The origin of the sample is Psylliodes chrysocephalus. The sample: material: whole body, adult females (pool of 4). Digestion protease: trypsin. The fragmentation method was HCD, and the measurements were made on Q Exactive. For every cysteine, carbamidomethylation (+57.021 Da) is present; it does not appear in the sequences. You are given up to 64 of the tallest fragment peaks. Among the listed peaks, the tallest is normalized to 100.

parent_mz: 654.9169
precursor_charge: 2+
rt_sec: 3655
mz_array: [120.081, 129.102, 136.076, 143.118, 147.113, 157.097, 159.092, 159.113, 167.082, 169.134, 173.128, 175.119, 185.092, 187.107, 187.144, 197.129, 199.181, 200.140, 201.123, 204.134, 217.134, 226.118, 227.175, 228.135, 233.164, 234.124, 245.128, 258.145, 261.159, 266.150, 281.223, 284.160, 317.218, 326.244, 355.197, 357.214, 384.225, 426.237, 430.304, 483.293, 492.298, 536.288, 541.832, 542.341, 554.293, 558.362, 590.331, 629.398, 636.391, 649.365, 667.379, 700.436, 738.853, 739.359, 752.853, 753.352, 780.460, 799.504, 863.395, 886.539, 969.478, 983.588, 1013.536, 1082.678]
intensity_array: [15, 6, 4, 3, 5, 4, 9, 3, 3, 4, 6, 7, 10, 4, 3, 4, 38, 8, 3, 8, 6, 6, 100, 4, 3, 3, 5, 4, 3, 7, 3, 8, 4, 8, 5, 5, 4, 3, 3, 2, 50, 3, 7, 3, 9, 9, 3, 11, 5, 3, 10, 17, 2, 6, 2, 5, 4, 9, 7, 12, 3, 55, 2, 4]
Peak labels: 147.113 = y1 | 204.134 = y2 | 317.218 = y3 | 430.304 = y4 | 558.362 = y6 | 629.398 = y7 | 700.436 = y8 | 799.504 = y9 | 886.539 = y10 | 983.588 = y11 | 492.298 = y11++ | 541.832 = y12++ | 227.175 = b2 | 326.244 = b3 | 129.102 = y1-H2O | 187.107 = y2-NH3 | 483.293 = y11-H2O++ | 199.181 = a2 | 157.097 = int(PS-CO) | 167.082 = int(PS-H2O) | 169.134 = int(VP-CO) | 185.092 = int(PS) | 197.129 = int(VP) | 258.145 = int(SVA) | 266.150 = int(VPS-H2O) | 284.160 = int(VPS) | 355.197 = int(PSVA) | 426.237 = int(PSVAA)
ID: LLVPSVAAGAIIGK - 99%
Precursor mass error: +1.2 ppm
Protein: K Homology domain-containing protein (PSYICH_LOCUS11278, A0A9P0D5A4)
Precursor neutral mass: 1307.819 Da
Residues whose order the peaks leave open: G9-A10